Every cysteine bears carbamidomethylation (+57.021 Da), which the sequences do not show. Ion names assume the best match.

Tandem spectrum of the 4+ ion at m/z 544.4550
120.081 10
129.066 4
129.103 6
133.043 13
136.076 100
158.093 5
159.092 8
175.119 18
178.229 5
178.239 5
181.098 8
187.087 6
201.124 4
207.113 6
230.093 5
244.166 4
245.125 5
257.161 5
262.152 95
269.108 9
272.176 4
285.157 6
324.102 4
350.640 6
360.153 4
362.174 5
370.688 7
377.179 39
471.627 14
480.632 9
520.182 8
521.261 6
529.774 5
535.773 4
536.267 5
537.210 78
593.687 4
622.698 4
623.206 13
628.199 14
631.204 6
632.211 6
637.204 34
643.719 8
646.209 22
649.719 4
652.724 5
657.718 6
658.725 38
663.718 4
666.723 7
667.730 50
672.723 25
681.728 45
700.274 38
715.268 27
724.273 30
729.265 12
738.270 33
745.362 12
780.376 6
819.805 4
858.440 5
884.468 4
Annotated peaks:
y1 +R: 175.119
y2 +S: 262.152
y3 +D: 377.179
y4 +C: 537.210
y4²⁺: 269.108
y5 +Y: 700.274
y5²⁺: 350.640
y1-NH3: 158.093
y2-NH3: 245.125
y3-NH3: 360.153
y4-NH3: 520.182
internal CY: 324.102
Imm-F: 120.081
Imm-C(cam): 133.043
Imm-Y: 136.076
Candidates, best first:
1. ECYCPPDFPSALYCDSR, carrying a calcium ion in place of two protons (+37.947 Da) at an undetermined site | 40%

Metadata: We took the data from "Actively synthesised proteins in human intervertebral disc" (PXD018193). The biological material was derived from Homo sapiens. The digest was prepared with trypsin. Instrument: Orbitrap Fusion Lumos; fragmentation: HCD.